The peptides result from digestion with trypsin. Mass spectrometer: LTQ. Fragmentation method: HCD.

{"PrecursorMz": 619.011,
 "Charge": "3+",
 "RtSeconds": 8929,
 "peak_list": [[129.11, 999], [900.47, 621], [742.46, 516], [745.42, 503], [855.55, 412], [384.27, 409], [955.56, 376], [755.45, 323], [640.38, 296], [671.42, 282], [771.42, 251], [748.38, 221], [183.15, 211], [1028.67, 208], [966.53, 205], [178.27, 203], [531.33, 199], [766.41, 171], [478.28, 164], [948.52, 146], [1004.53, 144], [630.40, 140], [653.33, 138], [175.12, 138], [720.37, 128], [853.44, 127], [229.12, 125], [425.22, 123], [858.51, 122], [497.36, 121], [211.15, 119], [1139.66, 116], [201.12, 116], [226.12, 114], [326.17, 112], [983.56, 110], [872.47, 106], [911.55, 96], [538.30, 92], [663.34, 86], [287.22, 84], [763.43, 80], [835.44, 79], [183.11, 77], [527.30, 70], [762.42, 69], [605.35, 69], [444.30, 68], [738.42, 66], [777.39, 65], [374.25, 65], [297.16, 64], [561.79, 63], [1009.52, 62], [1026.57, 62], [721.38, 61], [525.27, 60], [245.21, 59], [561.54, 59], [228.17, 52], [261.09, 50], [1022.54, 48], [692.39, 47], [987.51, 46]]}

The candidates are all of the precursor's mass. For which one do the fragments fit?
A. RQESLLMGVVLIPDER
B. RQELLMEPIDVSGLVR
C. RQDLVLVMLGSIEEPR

(B)
Matches among the b and y ions: 1 for A, 12 for B and 2 for C.

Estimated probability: 99%
Matched peaks:
900.47  b7
745.42  y7
955.56  y9
640.38  b5
771.42  b6
531.33  y5
478.28  y9++
630.40  y6
175.12  y1
858.51  y8
326.17  int PID
872.47  a7
527.30  b4
444.30  y4